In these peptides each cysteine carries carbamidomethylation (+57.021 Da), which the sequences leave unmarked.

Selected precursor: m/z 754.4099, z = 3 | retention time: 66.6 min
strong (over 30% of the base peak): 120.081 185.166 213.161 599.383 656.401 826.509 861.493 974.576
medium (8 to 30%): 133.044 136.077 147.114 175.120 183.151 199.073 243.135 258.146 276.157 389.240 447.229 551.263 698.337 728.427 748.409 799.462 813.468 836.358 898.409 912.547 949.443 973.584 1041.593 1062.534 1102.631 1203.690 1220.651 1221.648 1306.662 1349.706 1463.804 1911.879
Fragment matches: 120.081 (imm F) | 133.044 (imm C(cam)) | 147.114 (y1) | 185.166 (a2) | 213.161 (b2) | 243.135 (internal LE) | 258.146 (y2-H2O) | 276.157 (y2) | 389.240 (y3) | 599.383 (b6) | 656.401 (y6) | 728.427 (b7) | 748.409 (parent-H2O³⁺) | 799.462 (b8) | 826.509 (y8) | 912.547 (b9) | 973.584 (y9) | 1041.593 (b10) | 1220.651 (y11) | 1221.648 (y11 iso1)
Candidate sequences: {"LVVSSLEALESCFAVGPIIEK": "secure"}
Modifications: only the fixed ones
Elemental formula: C102H169N23O32S
Bond coverage: 12 of 20
Measured neutral mass: 2260.208 Da

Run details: Digest: trypsin. Instrument = Orbitrap Exploris 480; fragmentation = HCD.